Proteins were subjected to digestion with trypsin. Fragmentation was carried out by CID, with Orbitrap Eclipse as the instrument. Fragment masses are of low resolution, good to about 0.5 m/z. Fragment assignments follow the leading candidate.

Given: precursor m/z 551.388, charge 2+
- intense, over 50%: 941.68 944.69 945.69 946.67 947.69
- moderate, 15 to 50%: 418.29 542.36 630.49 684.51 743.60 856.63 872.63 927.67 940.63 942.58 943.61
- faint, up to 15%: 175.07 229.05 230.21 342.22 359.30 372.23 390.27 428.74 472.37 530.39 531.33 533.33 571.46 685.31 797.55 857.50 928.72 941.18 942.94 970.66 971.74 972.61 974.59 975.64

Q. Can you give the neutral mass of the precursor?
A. 1100.761 Da, which is the difference m/z − 1.00728 multiplied by 2.

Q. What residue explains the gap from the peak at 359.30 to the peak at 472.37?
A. gap=113.07; residue=leucine or isoleucine (L/I); residue mass=113.08

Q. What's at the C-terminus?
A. Arginine (R)

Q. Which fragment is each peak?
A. 175.07 = y1, 359.30 = y3, 472.37 = y4, 571.46 = y5, 684.51 = y6, 418.29 = b1, 531.33 = b2, 630.49 = b3, 743.60 = b4, 856.63 = b5, 927.67 = b6, 229.05 = y2-NH3, 342.22 = y3-NH3, 390.27 = a1, 542.36 = precursor-H2O++, 857.50 = b5 13C, 928.72 = b6 13C

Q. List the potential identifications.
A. [+304.2071]-LIVLLAR
How sure: 0.90
Not ruled out: [+304.2071]-LLVLIAR 0.10
The sequence fits with Ile and with Leu.